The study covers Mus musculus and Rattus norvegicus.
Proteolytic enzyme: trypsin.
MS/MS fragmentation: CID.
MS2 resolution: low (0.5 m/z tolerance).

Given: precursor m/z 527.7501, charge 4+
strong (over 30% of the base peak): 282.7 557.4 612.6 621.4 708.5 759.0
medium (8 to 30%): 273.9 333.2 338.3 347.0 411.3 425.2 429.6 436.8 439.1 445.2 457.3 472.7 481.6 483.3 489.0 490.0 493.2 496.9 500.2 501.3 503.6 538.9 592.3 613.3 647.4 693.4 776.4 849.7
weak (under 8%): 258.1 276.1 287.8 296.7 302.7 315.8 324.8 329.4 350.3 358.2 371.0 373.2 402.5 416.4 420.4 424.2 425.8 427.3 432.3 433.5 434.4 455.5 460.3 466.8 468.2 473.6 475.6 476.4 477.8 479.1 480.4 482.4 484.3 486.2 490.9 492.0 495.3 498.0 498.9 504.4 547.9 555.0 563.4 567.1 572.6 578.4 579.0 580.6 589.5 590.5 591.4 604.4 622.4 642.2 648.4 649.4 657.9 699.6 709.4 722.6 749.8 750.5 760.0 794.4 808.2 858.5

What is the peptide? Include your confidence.
SRNSFTC(+71.04)QVTHEGNTVEK
How sure: strong, 90%

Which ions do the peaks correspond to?
427.3: b4-H2O
445.2: b4 or b11³⁺
457.3: y8²⁺
557.4: y10²⁺
592.3: b5
621.4: y11²⁺
647.4: y6
648.4: y6 M+1
693.4: b6
708.5: y12²⁺
759.0: y13²⁺
776.4: y7